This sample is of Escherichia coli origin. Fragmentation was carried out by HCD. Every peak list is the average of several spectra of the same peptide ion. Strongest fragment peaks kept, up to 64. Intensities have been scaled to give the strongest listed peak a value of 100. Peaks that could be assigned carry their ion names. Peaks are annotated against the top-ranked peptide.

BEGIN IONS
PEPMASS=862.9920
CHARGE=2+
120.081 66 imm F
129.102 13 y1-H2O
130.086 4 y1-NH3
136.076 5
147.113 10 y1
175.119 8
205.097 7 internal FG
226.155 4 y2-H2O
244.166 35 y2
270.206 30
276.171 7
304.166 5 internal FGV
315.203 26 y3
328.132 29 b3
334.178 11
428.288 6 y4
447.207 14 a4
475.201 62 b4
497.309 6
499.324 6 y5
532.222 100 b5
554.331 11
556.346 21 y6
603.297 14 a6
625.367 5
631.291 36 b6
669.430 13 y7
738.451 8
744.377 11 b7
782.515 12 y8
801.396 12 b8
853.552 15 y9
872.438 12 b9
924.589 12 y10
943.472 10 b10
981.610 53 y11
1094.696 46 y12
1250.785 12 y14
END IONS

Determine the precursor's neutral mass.
Take the m/z, subtract 1.00728, multiply what remains by 2, and you get 1723.969 Da.

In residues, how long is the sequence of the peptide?
Its length is 18 residues.

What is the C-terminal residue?
It is lysine (K).

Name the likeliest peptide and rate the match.
C(pyrocam)ALFGVLGAALIGAIAPK
Certainty: firm, 99%
Also possible: none

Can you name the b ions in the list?
b3, b4, b5, b6, b7, b8, b9 and b10.

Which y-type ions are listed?
y1, y2, y3, y4, y5, y6, y7, y8, y9, y10, y11, y12 and y14.

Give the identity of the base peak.
It is b5 at m/z 532.222: the first 5 residues (CALFG), charge 1+.